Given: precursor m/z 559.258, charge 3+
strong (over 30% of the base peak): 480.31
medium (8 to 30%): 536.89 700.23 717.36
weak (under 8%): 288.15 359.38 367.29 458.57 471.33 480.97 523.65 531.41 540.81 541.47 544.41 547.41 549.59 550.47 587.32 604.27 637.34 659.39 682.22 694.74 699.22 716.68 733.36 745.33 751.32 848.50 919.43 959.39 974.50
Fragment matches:
ion	m/z
y8	959.39
y8^2	480.31
y9^2	536.89
b6	604.27
b7	717.36
b12^2	659.39
b13^2	694.74
b14^2	751.32
y8-H2O^2	471.33
b7-NH3	700.23
Top candidate: GESESNIPEDC(cam)VAIR [confident, 99%]
Mods: carbamidomethylation on C11; Theoretical neutral mass: 1674.7519 Da; Bond coverage: 5 of 14; Order not shown by the fragments: G1-N6, P8-V12

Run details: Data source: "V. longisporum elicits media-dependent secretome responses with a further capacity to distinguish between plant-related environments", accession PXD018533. The sample was taken from Verticillium longisporum. Sample details: strain: Vl43; material: culture supernatant (exoproteome); medium: simulated xylem medium; time: 4 days in test medium after 4 days pre-culture. Cleavage enzyme: trypsin. Note that the data were acquired on LTQ Orbitrap Velos with CID fragmentation. MS2 resolution: low (0.5 m/z tolerance).